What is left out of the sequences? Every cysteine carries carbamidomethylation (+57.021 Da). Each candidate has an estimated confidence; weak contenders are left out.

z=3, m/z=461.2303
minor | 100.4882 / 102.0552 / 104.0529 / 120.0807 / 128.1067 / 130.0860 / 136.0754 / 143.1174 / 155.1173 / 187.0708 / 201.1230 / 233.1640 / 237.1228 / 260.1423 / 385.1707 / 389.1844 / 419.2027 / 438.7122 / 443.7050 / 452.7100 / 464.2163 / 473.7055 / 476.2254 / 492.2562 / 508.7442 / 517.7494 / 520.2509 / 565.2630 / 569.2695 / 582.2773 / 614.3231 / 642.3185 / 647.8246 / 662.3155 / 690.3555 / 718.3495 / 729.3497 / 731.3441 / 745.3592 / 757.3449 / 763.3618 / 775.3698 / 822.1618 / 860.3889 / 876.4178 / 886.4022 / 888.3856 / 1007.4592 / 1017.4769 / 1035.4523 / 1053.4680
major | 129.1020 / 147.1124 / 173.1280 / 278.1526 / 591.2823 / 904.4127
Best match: SLFDRTPTGEMK
Assignment confidence: 0.99
Mods: none
Chemical formula: C59H96N16O20S
Theoretical neutral mass: 1380.6708 Da
Share of listed intensity explained: 71%
Bond coverage: 9 of 11
Protein match: Myosin light chain 4 (MYL4, P12829)
Residues: 61-72
Neutral mass: 1380.669 Da
Fragment assignments:
| m/z | ion |
|---|---|
| 173.1280 | a(2) |
| 591.2823 | y(10)++ |
| 278.1526 | y(2) |
| 147.1124 | y(1) |
| 129.1020 | y(1)-H2O |
| 120.0807 | imm(F) |
| 130.0860 | y(1)-NH3 |
| 201.1230 | b(2) |
| 104.0529 | imm(M) |
| 517.7494 | y(9)++ |
| 582.2773 | y(10)-H2O++ |
| 662.3155 | y(6) |
| 464.2163 | y(4) |
| 520.2509 | int FDRT |
| 419.2027 | int FDR |
| 260.1423 | y(2)-H2O |
| 565.2630 | y(5) |
| 647.8246 | y(11)++ |
| 763.3618 | y(7) |
| 389.1844 | y(3)-H2O |
| 102.0552 | imm(E) |
| 385.1707 | int PTGE |
| 187.0708 | int GE |
| 508.7442 | y(9)-H2O++ |
| 745.3592 | y(7)-H2O |

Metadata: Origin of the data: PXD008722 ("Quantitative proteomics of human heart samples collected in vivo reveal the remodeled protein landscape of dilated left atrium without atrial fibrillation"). The sample material stems from Homo sapiens. Conditions of this sample: material: right atrium biopsy; clinical group: mitral valve regurgitation; fraction: 11. Digestion: trypsin. Data were collected with HCD fragmentation on Q Exactive.